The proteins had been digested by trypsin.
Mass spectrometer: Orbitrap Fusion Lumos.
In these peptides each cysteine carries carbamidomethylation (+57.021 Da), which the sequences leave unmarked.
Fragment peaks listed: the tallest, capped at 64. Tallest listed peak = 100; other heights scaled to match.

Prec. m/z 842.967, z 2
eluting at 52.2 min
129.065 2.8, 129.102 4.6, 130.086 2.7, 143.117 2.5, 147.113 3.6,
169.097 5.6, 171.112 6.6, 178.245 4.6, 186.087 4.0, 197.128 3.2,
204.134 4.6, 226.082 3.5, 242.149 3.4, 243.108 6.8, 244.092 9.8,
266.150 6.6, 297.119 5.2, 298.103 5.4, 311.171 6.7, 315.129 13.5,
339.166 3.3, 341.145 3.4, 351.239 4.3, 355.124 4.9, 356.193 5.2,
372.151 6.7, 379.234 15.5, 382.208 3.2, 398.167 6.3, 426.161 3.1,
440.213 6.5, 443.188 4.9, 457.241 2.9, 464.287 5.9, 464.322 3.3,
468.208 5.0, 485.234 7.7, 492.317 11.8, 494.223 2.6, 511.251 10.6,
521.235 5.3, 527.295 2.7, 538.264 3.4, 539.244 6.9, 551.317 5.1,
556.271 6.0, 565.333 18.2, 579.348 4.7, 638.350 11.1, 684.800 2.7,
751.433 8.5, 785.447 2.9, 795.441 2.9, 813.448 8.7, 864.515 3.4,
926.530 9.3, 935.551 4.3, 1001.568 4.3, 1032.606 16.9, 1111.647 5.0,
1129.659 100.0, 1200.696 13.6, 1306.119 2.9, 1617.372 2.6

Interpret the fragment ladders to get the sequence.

With m/z 842.967 and charge 2+, the precursor has a neutral mass of 1683.919 Da.

The y series goes from the C-terminus, and its starting value is water plus a proton (19.018):
y1 147.113: +128.095 = K
y2 204.134: +57.021 = G
y4 464.287: +260.153 = tentatively F + L/I, order unknown
y5 551.317: +87.030 = S
y6 638.350: +87.033 = S
y7 751.433: +113.083 = L/I
y8 864.515: +113.082 = L/I
y9 935.551: +71.036 = A
y10 1032.606: +97.055 = P
y11 1129.659: +97.053 = P
y12 1200.696: +71.037 = A
Subtracting the last y ion from MH+: 484.23 = a stretch of undetermined residues

For the b series, read from the N-terminus and start from a proton (1.007):
b2 171.112: +170.105 = tentatively A + V, or G + L/I, order unknown
b3 242.149: +71.037 = A
b4 356.193: +114.044 = N
b5 485.234: +129.041 = E
b6 556.271: +71.037 = A

Reading, N- to C-terminus: (170.105 Da)ANEAPPALLSS(260.153 Da)GK (unresolved stretches are given as masses). Each L may be isoleucine.

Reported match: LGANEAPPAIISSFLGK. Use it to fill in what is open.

- LG: calculated 170.106, observed 170.105
- FL: calculated 260.152, observed 260.153
The whole peptide comes to 1683.920 Da, against 1683.919 measured.

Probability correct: 99%
Marked peaks: y11 1129.659; y11^2 565.333; y10 1032.606; int PPAI 379.234; y12 1200.696; int ANE 315.129; int PPAII 492.317; y6 638.350; int NE 244.092; y7 751.433; b5 485.234; b6-NH3 539.244; int GAN 243.108; int GANE 372.151; b2 171.112; int APP 266.150; b6 556.271; y4 464.287; int AP 169.097; b4 356.193; int ANE-H2O 297.119; y5 551.317; y11-H2O 1111.647; b5-NH3 468.208; int PPAIIS 579.348; y2 204.134; y1-H2O 129.102; y9 935.551; int AN 186.087; y1 147.113; int NE-H2O 226.082; b3 242.149; y8 864.515; b6-H2O 538.264; b4-NH3 339.166; a5 457.241; int GA 129.065; y1-NH3 130.086; a2 143.117